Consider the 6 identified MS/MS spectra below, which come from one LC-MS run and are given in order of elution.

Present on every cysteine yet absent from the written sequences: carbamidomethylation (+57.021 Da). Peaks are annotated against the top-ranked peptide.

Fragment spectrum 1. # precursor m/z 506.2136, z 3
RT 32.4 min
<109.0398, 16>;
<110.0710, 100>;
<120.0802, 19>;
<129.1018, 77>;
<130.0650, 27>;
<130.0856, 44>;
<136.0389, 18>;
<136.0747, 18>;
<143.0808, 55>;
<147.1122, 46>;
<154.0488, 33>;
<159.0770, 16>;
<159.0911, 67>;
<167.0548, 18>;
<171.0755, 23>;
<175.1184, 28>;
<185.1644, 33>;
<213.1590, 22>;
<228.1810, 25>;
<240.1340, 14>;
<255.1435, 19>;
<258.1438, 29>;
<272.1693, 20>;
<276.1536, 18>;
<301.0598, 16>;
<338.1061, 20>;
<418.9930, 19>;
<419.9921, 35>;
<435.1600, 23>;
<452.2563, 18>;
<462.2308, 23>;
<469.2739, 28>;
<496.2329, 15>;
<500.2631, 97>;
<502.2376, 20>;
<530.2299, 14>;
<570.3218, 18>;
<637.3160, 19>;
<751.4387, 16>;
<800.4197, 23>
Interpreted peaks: 110.0710: imm(H), 500.2631: y4, 159.0911: imm(W), 175.1184: y1, 171.0755: b2-64, 272.1693: y2, 255.1435: y2-17, 637.3160: y5
Possible identities: {"SM[+15.9949]DAGDTWHPMPR": "90%"}
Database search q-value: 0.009 | Taxon: Nitrospira moscoviensis

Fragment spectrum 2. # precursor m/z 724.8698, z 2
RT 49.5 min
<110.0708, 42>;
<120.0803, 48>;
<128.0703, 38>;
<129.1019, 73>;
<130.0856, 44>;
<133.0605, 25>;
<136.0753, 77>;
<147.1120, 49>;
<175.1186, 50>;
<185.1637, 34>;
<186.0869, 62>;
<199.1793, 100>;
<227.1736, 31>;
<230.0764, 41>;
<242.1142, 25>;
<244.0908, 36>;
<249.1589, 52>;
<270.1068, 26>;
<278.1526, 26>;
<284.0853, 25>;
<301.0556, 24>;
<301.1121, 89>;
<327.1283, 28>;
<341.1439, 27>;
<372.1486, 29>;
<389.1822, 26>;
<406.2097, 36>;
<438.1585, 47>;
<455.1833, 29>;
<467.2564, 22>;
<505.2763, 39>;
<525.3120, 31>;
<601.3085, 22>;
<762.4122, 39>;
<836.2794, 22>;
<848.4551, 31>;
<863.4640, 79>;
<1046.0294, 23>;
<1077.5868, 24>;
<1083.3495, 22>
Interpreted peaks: 301.1121: b3, 863.4640: y8, 129.1019: y1-18, 186.0869: b2, 147.1120: y1, 130.0856: y1-17, 762.4122: y7, 505.2763: y4, 406.2097: y3, 372.1486: b4, 455.1833: b5-18, 389.1822: y3-17, 278.1526: y2, 284.0853: b3-17, 1077.5868: y10
Possible identities: {"ANDATITASVVQMK": "99%"}
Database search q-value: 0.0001 | Taxon: Nitrospira moscoviensis

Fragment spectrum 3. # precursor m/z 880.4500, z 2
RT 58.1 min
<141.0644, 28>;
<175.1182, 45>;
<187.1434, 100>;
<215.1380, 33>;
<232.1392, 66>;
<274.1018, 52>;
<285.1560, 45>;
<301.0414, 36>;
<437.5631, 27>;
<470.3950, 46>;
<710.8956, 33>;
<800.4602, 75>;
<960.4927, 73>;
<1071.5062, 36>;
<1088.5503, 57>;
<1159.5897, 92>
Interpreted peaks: 187.1434: a2, 1159.5897: y10, 800.4602: y7, 960.4927: y8, 1088.5503: y9, 274.1018: int TDG, 175.1182: y1, 215.1380: b2
Possible identities: {"TITDGIAQCPNTVLTR": "90%"}
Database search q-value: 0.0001 | Taxon: Nitrospira moscoviensis

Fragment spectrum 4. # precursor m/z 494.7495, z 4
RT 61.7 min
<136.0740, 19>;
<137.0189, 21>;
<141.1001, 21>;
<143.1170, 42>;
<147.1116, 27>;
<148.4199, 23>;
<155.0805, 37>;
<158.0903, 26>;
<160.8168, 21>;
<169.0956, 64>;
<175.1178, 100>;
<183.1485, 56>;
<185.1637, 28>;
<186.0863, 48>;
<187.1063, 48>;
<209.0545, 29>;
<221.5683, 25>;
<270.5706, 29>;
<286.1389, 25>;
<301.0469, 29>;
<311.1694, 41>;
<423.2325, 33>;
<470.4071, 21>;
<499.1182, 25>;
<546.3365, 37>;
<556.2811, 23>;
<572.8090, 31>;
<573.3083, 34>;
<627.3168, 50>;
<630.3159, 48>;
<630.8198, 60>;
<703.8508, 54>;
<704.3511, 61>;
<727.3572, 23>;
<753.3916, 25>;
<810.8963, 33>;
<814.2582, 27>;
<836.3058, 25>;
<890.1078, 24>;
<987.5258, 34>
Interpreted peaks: 175.1178: y1, 704.3511: y12^2 iso1, 630.8198: y11^2 iso1, 703.8508: y12^2, 186.0863: b2, 630.3159: y11^2, 573.3083: y10^2 iso1, 810.8963: y14^2, 423.2325: y7^2, 572.8090: y10^2, 158.0903: a2, 286.1389: int AVD, 753.3916: y13^2
Possible identities: {"ANAVDVFDLADRAEDAKR": "90%"}
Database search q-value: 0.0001 | Taxon: Nitrospira moscoviensis

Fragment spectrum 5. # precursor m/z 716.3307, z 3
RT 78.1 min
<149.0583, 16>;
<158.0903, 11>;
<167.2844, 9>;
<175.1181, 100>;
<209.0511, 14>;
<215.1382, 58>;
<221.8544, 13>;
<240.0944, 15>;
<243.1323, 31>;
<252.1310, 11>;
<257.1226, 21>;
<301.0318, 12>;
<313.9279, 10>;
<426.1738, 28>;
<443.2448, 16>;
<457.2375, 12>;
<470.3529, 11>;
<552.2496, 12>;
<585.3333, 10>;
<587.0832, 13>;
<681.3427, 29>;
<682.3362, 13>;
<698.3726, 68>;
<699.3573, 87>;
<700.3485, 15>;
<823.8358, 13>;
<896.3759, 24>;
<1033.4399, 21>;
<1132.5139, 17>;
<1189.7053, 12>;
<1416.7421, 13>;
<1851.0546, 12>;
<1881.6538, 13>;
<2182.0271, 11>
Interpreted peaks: 175.1181: y1, 215.1382: a2, 243.1323: b2, 896.3759: y6, 1033.4399: y7, 1132.5139: y8, 552.2496: int VHEW, 158.0903: y1-17
Possible identities: {"EILEGPFNDVHEWQYDR": "90%"}
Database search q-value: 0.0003 | Taxon: Nitrospira moscoviensis

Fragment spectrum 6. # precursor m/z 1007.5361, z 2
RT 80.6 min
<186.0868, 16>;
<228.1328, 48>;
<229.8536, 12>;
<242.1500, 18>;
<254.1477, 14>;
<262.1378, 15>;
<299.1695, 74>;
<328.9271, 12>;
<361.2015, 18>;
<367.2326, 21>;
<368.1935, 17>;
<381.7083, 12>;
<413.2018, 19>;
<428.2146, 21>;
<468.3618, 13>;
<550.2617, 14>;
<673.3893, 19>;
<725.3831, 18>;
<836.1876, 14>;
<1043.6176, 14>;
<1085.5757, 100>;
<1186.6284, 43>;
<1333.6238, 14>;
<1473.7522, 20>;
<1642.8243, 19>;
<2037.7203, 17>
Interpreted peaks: 1085.5757: y10, 299.1695: b3, 228.1328: b2, 1186.6284: y11, 1473.7522: y14, 673.3893: y6, 413.2018: int PLSD, 361.2015: y3, 186.0868: int NA, 262.1378: y2
Possible identities: {"INALESSLTPLSDQALVDK": "90%"}
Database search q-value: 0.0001 | Taxon: Nitrospira moscoviensis

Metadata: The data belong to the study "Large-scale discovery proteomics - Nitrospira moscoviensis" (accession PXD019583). Species: Nitrospira moscoviensis. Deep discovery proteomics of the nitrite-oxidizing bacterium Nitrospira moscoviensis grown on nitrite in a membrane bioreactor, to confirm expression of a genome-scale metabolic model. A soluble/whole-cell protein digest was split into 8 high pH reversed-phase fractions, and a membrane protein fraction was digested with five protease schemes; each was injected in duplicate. Conditions of this sample: run type: fraction series; strain: M-1; genome: NZ_CP011801.1; material: cells; medium: NOB mineral salts medium with nitrite; setting: membrane bioreactor, steady state; extract: soluble protein fraction, high pH reversed-phase fractionated; fraction: high pH fraction 4. The peptides result from digestion with trypsin. The mass spectrometer was Q Exactive.